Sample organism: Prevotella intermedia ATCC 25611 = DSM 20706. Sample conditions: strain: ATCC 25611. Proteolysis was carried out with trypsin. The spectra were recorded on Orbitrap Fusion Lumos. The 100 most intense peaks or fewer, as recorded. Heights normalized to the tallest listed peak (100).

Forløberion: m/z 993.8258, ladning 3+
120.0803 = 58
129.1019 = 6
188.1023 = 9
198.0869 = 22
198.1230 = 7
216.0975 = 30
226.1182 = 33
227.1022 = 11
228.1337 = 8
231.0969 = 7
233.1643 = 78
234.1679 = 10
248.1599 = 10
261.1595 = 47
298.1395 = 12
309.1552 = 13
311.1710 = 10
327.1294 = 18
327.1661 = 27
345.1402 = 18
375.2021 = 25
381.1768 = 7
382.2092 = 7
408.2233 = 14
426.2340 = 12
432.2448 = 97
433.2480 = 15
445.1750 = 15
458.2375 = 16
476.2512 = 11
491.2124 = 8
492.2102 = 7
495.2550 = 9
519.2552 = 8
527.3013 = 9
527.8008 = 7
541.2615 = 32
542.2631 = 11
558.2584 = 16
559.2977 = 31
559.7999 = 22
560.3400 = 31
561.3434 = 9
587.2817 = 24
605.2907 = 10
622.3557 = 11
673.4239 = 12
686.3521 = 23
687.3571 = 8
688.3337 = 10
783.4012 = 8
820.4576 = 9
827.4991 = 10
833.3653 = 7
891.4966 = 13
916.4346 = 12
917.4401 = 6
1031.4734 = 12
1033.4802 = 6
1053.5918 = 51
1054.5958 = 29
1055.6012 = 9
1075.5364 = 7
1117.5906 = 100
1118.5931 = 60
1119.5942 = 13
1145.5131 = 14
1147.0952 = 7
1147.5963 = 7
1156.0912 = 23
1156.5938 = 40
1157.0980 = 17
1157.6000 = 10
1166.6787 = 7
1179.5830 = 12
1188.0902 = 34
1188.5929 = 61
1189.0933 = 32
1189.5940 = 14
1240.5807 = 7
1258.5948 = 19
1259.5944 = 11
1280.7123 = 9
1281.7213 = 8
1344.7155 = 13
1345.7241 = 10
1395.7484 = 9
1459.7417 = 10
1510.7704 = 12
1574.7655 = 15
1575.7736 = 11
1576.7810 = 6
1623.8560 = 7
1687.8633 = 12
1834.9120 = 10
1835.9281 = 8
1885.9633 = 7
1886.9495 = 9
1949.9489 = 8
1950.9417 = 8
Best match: FLNTEPQTVDFLDDNLPEAM[Oxidation]IKPSTK (prob. 99%)
Chemical formula: C132H207N31O45S; Mass error: -0.9 ppm; Share of listed intensity explained: 89%; Precursor neutral mass: 2978.456 Da; Order taken from the database: F1-L2, P6-Q7, T8-V9, N15-L16, P17-E18, P23-S24, T25-K26
Marked peaks: [(248.1599, "y2"), (432.2448, "y4"), (560.3400, "y5"), (673.4239, "y6"), (820.4576, "y7"), (891.4966, "y8"), (1117.5906, "y10"), (559.2977, "y10^2"), (1344.7155, "y12"), (1459.7417, "y13"), (1574.7655, "y14"), (1687.8633, "y15"), (1834.9120, "y16"), (1949.9489, "y17"), (1075.5364, "y19^2"), (1188.0902, "y21^2"), (261.1595, "b2"), (375.2021, "b3"), (476.2512, "b4"), (605.2907, "b5"), (129.1019, "y1-H2O"), (827.4991, "y8-CH4SO"), (1053.5918, "y10-CH4SO"), (527.3013, "y10-CH4SO^2"), (1166.6787, "y11-CH4SO"), (1280.7123, "y12-CH4SO"), (1395.7484, "y13-CH4SO"), (1510.7704, "y14-CH4SO"), (1623.8560, "y15-CH4SO"), (1885.9633, "y17-CH4SO"), (1156.0912, "y21-CH4SO^2"), (1179.5830, "y21-NH3^2"), (458.2375, "b4-H2O"), (587.2817, "b5-H2O"), (233.1643, "a2"), (188.1023, "internal-NT-CO"), (198.0869, "internal-NT-H2O"), (198.1230, "internal-PQ-CO"), (216.0975, "internal-NT"), (226.1182, "internal-PQ"), (227.1022, "internal-EP"), (228.1337, "internal-LN"), (231.0969, "internal-TE"), (298.1395, "internal-PEA"), (309.1552, "internal-PQT-H2O"), (327.1294, "internal-NTE-H2O"), (327.1661, "internal-PQT"), (345.1402, "internal-NTE"), (426.2340, "internal-PQTV"), (445.1750, "internal-PEAM[Oxidation]"), (491.2124, "internal-DFLD"), (541.2615, "internal-PQTVD"), (558.2584, "internal-PEAM[Oxidation]I"), (686.3521, "internal-PEAM[Oxidation]IK"), (688.3337, "internal-PQTVDF"), (120.0803, "imm. F"), (234.1679, "a2+i"), (433.2480, "y4+i"), (527.8008, "y10-CH4SO^2+i"), (542.2631, "internal-PQTVD+i"), (559.7999, "y10^2+i"), (561.3434, "y5+i"), (687.3571, "internal-PEAM[Oxidation]IK+i"), (1054.5958, "y10-CH4SO+i"), (1055.6012, "y10-CH4SO+2i"), (1118.5931, "y10+i"), (1119.5942, "y10+2i"), (1156.5938, "y21-CH4SO^2+i"), (1157.0980, "y21-CH4SO^2+2i"), (1157.6000, "y21-CH4SO^2+3i"), (1188.5929, "y21^2+i"), (1189.0933, "y21^2+2i"), (1189.5940, "y21^2+3i"), (1281.7213, "y12-CH4SO+i"), (1345.7241, "y12+i"), (1575.7736, "y14+i"), (1576.7810, "y14+2i"), (1835.9281, "y16+i"), (1950.9417, "y17+i")]